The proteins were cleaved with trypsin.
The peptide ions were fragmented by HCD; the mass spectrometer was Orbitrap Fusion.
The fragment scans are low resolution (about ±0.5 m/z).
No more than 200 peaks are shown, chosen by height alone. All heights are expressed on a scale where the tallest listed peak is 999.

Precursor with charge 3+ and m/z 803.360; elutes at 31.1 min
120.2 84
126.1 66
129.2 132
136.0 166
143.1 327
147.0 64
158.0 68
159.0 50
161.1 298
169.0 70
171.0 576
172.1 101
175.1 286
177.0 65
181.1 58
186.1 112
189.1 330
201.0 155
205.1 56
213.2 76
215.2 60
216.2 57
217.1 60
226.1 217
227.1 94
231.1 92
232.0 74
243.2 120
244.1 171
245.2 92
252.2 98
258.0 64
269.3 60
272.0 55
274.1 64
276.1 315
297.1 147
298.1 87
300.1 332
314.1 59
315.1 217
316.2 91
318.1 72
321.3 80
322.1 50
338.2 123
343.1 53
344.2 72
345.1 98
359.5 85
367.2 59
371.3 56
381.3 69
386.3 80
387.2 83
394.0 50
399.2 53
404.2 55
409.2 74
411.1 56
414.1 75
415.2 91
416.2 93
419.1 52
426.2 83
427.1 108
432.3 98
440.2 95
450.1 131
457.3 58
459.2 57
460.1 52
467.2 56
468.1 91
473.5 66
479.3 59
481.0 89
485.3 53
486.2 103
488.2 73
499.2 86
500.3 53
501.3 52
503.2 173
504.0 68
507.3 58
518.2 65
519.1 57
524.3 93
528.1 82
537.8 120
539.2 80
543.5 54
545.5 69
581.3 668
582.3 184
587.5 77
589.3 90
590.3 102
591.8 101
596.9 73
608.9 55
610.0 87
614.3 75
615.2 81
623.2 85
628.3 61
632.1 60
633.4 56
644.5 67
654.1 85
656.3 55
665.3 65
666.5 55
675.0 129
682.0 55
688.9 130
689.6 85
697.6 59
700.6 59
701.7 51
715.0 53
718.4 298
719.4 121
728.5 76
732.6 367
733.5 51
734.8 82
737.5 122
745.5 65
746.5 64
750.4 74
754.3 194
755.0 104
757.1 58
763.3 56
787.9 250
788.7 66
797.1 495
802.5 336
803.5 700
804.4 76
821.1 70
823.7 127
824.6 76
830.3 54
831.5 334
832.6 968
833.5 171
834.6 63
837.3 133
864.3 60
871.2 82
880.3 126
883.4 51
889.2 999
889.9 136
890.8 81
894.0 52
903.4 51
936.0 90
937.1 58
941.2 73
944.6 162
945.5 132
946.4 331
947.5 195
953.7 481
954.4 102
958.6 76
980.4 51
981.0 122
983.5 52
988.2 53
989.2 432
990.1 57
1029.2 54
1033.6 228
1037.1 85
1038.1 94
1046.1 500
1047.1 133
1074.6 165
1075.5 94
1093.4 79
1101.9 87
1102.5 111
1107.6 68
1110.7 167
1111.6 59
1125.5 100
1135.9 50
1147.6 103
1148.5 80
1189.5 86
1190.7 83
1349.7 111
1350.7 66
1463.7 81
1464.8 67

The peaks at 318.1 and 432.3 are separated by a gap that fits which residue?
The two peaks differ by 114.2; this matches asparagine (N), residue mass 114.0.

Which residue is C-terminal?
Arginine (R).

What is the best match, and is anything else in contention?
1) STENAELAENC[+57.0215]DKDLHGWYR | 0.99

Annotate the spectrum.
175.1 -> y_1 +R | 338.2 -> y_2 +Y | 524.3 -> y_3 +W | 581.3 -> y_4 +G | 718.4 -> y_5 +H | 831.5 -> y_6 +L | 416.2 -> y_6^2 | 946.4 -> y_7 +D | 1074.6 -> y_8 +K | 537.8 -> y_8^2 | 1189.5 -> y_9 +D | 1349.7 -> y_10 +C[+57.0215] | 1463.7 -> y_11 +N | 732.6 -> y_11^2 | 797.1 -> y_12^2 +E | 832.6 -> y_13^2 +A | 889.2 -> y_14^2 +L | 953.7 -> y_15^2 +E | 989.2 -> y_16^2 +A | 1046.1 -> y_17^2 +N | 1110.7 -> y_18^2 +E | 189.1 -> b_2 +ST | 318.1 -> b_3 +E | 432.3 -> b_4 +N | 503.2 -> b_5 +A | 171.0 -> b_2-H2O | 300.1 -> b_3-H2O | 414.1 -> b_4-H2O | 415.2 -> b_4-NH3 | 486.2 -> b_5-NH3 | 614.3 -> b_6-H2O | 615.2 -> b_6-NH3 | 161.1 -> a_2 | 136.0 -> imm Y | 504.0 -> b_5 13C | 582.3 -> y_4 13C | 719.4 -> y_5 13C | 947.5 -> y_7 13C | 1075.5 -> y_8 13C | 1350.7 -> y_10 13C | 1464.8 -> y_11 13C

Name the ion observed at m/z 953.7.
For m/z 953.7, the assignment is y_15^2: the last 15 residues (ELAENCDKDLHGWYR), charge 2+.

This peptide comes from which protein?
Glycoprotein 2 (GP2, A0A8D1DW76), residues 69 to 88; it is shared, with other genes numbering 2.

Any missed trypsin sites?
1, located after K13.